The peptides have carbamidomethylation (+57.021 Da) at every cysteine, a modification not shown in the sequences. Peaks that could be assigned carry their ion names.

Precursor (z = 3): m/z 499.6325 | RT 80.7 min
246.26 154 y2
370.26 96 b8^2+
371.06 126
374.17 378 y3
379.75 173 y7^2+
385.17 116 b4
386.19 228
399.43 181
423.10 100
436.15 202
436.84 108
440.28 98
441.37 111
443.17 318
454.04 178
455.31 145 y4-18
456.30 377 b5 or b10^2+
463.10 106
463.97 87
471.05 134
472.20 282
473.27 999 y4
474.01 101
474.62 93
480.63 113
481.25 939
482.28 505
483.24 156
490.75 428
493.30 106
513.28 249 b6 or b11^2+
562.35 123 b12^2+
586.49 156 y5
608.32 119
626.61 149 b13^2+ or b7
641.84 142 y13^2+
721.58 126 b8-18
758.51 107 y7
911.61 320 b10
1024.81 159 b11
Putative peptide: LTVAAGLLGDIVQAR
How sure: 99%
Mods: none
Mass error: +2.3 ppm
Intensity explained: 45%
Bond coverage: 7 of 14
Neutral mass: 1495.876 Da

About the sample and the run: Protease used: trypsin. The spectra were recorded on LTQ Orbitrap Elite. Fragment m/z values are accurate only to about 0.5.